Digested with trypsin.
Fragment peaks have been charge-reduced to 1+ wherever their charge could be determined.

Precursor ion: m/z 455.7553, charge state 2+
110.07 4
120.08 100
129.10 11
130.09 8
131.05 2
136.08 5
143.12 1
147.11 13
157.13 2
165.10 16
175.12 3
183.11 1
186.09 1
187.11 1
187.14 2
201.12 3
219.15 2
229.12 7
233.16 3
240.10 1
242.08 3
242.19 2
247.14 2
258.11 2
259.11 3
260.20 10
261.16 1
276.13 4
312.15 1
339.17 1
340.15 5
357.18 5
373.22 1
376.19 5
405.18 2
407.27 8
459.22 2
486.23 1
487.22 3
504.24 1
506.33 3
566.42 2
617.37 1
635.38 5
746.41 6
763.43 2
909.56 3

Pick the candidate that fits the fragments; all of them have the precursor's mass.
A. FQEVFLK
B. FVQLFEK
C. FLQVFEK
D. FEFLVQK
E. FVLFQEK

Pick A, FQEVFLK. Count the b and y ions that match: 9 for A, 3 for B, 3 for C, 2 for D and 3 for E.

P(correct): 0.99
Labelled peaks: y(1) = 147.11, y(2) = 260.20, y(3) = 407.27, y(4) = 506.33, y(5) = 635.38, y(6) = 763.43, b(2) = 276.13, b(3) = 405.18, b(4) = 504.24, y(1)-H2O = 129.10, y(1)-NH3 = 130.09, y(2)-H2O = 242.19, y(5)-H2O = 617.37, y(6)-NH3 = 746.41, y(6)-H2O^2+ = 373.22, b(2)-NH3 = 259.11, b(4)-H2O = 486.23, b(4)-NH3 = 487.22, int EV-CO = 201.12, int VF-CO = 219.15, int EV = 229.12, int FL-CO = 233.16, int QE-H2O = 240.10, int VF = 247.14, int QE = 258.11, int FL = 261.16, int QEV-H2O = 339.17, int QEV = 357.18, int EVF = 376.19, immonium F = 120.08